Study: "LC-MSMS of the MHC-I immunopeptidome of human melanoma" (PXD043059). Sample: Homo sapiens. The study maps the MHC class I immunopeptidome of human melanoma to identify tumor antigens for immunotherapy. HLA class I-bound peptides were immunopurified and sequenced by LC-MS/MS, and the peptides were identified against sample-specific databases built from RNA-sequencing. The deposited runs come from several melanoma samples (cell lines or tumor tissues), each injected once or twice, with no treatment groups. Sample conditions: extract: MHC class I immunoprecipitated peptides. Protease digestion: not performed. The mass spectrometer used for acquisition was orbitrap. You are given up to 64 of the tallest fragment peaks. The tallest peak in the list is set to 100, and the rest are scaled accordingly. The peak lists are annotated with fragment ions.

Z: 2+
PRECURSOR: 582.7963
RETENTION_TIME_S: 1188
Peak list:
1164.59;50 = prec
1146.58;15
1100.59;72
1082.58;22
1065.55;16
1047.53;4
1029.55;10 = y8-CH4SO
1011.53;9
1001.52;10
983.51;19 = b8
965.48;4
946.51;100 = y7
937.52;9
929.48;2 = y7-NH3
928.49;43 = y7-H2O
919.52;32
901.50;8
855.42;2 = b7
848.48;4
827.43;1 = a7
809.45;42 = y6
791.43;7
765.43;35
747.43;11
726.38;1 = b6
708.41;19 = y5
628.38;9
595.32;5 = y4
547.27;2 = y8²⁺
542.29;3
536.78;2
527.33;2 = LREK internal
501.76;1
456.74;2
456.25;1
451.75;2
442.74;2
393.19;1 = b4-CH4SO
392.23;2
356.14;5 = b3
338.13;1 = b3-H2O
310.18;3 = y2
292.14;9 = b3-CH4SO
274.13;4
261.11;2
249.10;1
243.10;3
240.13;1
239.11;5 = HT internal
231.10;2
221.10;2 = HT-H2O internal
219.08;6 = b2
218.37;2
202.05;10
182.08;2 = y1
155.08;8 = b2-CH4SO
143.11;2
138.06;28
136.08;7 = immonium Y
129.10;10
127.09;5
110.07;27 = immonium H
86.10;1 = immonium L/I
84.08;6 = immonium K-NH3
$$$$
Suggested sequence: AM(ox)HTLREKY 0.99
Modifications: oxidation on M2; Calculated mass: 1163.5757 Da; Protein match: Probable JmjC domain-containing histone demethylation protein 2C (JMJD1C, Q15652); Location: 1919-1927; Species: Homo sapiens; Residues the ladder does not order: none